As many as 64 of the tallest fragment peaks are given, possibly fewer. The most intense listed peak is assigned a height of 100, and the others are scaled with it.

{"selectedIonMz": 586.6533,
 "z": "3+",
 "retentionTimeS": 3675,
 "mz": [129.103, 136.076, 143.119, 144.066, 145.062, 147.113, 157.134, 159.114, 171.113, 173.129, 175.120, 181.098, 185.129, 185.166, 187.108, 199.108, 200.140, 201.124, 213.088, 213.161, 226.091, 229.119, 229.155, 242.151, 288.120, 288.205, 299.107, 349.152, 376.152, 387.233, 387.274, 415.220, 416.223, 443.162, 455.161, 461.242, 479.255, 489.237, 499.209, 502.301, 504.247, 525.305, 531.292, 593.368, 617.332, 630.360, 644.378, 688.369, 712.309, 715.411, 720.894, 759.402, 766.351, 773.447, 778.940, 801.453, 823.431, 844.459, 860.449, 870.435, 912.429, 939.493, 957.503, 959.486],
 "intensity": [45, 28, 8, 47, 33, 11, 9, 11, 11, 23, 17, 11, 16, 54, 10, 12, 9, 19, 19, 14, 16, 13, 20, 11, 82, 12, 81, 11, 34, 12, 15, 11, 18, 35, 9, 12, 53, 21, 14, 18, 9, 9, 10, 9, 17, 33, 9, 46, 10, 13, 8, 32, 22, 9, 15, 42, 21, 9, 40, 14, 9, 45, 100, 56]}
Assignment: IAKPDYLPTEQDVLR
Certainty: very strong
Could also be: none in contention
Modifications: none | Theoretical neutral mass: 1756.9359 Da | Share of listed intensity explained: 40% | Backbone bonds with an ion: 11 of 14 | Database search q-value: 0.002 | Precursor neutral mass: 1756.938 Da | Residues whose order the peaks leave open: I1-A2, K3-D5
What each peak is:
m/z 136.076: immonium Y
m/z 157.134: a2
m/z 175.120: y1
m/z 185.129: b2
m/z 288.205: y2
m/z 376.152: internal PDY
m/z 387.274: y3
m/z 479.255: y8 2+
m/z 489.237: internal PDYL
m/z 502.301: y4
m/z 504.247: internal KPDY
m/z 525.305: b5
m/z 617.332: y10 2+
m/z 630.360: y5
m/z 688.369: b6
m/z 759.402: y6
m/z 801.453: b7
m/z 860.449: y7
m/z 939.493: y8-H2O
m/z 957.503: y8

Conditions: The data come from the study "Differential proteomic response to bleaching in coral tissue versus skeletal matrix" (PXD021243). Experimental condition: organism: Montipora capitata; material: skeletal matrix; treatment: non-bleached. Peptides were produced with trypsin as the protease. Precursors were fragmented using HCD; instrument: Q Exactive.